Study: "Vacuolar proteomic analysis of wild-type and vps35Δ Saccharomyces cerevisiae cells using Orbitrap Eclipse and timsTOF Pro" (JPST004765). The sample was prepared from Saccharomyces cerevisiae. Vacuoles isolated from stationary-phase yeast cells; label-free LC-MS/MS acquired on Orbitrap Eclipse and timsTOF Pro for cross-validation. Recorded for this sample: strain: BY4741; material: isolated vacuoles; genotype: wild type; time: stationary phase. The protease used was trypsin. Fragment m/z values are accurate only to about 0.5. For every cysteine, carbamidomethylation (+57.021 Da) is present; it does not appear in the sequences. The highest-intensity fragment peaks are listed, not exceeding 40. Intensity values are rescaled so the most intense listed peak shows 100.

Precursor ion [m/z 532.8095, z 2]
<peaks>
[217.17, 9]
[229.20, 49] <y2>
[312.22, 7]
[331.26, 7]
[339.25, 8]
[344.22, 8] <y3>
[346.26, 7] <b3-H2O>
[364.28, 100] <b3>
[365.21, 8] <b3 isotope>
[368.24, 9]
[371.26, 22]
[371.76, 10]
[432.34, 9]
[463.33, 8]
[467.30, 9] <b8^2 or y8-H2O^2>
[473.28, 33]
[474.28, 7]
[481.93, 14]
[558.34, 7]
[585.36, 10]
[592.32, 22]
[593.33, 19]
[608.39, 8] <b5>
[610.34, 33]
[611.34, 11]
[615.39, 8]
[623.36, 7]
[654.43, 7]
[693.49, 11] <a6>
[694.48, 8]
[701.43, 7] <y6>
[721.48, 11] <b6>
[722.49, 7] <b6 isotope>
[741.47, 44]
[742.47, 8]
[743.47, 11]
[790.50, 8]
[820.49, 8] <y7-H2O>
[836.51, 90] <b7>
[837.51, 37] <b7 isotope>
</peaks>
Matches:
1) LIHPFIDPL - confident
Modifications: none | Mass error: -2.0 ppm | Explained intensity: 51% | Cleavages seen: 4 of 8 | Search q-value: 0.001 | Termini: one end was not made by the enzyme